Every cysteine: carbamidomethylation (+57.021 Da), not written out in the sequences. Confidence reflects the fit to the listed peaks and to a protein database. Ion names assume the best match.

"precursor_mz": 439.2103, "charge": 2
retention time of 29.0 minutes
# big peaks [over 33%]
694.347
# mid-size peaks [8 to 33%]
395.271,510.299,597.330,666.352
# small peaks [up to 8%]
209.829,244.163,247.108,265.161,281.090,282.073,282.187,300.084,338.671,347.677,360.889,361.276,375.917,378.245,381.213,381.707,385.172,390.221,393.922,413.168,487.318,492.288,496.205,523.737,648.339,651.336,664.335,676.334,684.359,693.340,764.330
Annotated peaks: 282.187 y2, 395.271 y3, 510.299 y4, 597.330 y5, 764.330 y6, 281.090 b2, 265.161 y2-NH3, 378.245 y3-NH3, 492.288 y4-H2O, 666.352 y6-H3PO4, 385.172 b4-H3PO4, 390.221 precursor-H3PO4++
What it could be:
- LS[+79.9663]SDLTR[+6.0201] (prob. 0.95)
PTMs: phosphorylation on S2 and a heavy SILAC label on R7
Molecular formula: C26[13C]6H59N10O16P
Theoretical neutral mass: 876.4049 Da
Explained intensity: 36%
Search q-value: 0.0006

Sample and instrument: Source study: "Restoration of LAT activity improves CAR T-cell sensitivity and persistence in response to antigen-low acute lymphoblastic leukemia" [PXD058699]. Sample: Homo sapiens. Conditions of this sample: strain: Jurkat (CD22BBz CAR clone) co-incubated with NALM6; material: cells; time: 15 min co-incubation; extract: phosphopeptides (TiO2 and Fe-NTA enrichment); fraction: high pH fraction 6. Digestion: trypsin. Instrument used: Q Exactive HF-X. Fragmentation used: HCD.